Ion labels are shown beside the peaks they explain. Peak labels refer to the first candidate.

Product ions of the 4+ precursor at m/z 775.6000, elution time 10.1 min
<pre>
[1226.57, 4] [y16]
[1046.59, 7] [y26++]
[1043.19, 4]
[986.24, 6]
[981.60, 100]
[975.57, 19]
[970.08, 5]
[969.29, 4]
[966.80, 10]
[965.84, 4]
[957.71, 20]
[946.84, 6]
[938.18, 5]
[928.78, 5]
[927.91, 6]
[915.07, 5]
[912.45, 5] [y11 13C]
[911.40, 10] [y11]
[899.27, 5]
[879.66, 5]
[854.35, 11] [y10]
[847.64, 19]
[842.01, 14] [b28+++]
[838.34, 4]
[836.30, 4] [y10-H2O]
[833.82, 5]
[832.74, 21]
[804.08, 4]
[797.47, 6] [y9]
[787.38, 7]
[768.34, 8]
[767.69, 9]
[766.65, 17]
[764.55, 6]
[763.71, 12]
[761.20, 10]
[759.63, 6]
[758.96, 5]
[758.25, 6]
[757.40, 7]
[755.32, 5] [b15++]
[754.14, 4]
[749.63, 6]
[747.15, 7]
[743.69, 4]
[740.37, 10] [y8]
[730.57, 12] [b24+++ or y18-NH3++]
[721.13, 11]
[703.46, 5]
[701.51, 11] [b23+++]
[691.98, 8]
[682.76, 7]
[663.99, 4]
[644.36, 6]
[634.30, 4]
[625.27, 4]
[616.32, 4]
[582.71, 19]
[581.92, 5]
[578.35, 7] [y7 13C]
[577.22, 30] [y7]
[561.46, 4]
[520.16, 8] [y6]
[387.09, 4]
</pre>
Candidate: (+229.16)-GGSGGSYGRGSRGGSGGSYGGGGSGGGYGGGSGSR
Probability correct: 99%
Formula: C119[13C]4H188N45[15N]O49 | Calculated monoisotopic mass: 3098.3738 Da | Precursor mass error: -0.9 ppm | Explained intensity: 24% | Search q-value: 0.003 | Source protein: Keratin, type I cytoskeletal 9 (KRT9, P35527) | Residues: 479-513 | Order not fixed by the main ion series: G1-R9, G10-S15, G16-Y19, G30-R35

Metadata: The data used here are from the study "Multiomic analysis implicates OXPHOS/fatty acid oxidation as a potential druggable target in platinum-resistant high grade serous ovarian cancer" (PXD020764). This sample is of Homo sapiens origin. Recorded for this sample: material: cells; health: high grade serous ovarian cancer; extract: acetyl-lysine peptide enrichment (acetylome); multiplexed conditions: cell line pairs (platinum-sensitive and resistant), carboplatin 8 h, 24 h or vehicle, plus bridge channel. The sample was digested using trypsin. Which instrument and fragmentation? Orbitrap Fusion and CID. Fragment m/z values are accurate only to about 0.5.